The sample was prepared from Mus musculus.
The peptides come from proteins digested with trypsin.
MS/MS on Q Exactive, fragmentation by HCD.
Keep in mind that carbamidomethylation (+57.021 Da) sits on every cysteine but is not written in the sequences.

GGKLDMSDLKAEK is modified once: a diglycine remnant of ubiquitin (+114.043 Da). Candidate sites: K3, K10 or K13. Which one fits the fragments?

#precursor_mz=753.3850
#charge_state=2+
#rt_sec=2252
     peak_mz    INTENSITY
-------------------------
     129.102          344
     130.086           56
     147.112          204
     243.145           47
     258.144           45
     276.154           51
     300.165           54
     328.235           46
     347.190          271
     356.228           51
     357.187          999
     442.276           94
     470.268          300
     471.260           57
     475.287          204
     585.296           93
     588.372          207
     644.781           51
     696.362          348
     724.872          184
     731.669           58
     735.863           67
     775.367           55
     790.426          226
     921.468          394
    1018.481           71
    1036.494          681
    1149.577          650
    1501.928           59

So it is K3: GGK(+114.04)LDMSDLKAEK. Modification at K3 explains b3 at 357.187, y9 at 1036.494 and y10 at 1149.577; modification at K10 does not. On the basis of b3 at 357.187, y9 at 1036.494 and y10 at 1149.577, the site that fits is K3, not K13.

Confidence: 99%
Explained peaks: {"y1-H2O": 129.102, "y1-NH3": 130.086, "y1": 147.112, "y2-H2O": 258.144, "y2": 276.154, "internal GK(+114.04)": 300.165, "internal K(+114.04)L-CO": 328.235, "y3": 347.190, "internal K(+114.04)L": 356.228, "b3": 357.187, "a4": 442.276, "b4": 470.268, "y4": 475.287, "b5": 585.296, "y5": 588.372, "y11++": 696.362, "y12++": 724.872, "y7": 790.426, "y8": 921.468, "y9-H2O": 1018.481, "y9": 1036.494, "y10": 1149.577}